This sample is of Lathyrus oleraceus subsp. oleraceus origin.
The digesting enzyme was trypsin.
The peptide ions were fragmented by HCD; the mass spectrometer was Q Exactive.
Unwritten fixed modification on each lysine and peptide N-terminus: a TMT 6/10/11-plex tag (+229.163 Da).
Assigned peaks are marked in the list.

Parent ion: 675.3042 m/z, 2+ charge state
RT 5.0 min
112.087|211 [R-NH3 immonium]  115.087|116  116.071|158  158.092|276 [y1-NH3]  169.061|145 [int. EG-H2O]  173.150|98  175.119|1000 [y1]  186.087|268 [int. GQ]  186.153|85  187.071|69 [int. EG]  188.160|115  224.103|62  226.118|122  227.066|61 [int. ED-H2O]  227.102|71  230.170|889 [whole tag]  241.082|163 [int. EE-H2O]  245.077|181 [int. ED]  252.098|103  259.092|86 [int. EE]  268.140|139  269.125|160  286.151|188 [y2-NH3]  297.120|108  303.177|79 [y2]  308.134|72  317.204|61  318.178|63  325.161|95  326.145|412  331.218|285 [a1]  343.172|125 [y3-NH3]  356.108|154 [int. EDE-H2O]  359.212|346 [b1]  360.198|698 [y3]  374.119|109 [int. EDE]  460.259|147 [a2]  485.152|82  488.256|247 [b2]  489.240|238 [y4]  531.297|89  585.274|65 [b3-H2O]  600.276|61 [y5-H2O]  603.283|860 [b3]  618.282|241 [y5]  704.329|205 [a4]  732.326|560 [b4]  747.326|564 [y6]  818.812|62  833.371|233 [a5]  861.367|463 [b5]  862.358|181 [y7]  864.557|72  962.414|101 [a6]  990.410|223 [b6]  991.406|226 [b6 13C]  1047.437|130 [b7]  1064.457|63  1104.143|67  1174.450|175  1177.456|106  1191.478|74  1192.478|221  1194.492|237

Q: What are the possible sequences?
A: EEDEEEGQR
How sure: high, 99%

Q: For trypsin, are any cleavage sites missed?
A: None present.

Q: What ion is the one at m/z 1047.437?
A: At m/z 1047.437 the ion is b7, which denotes the first 7 residues (EEDEEEG), charge 1+.

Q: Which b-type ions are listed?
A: b1, b2, b3, b4, b5, b6 and b7.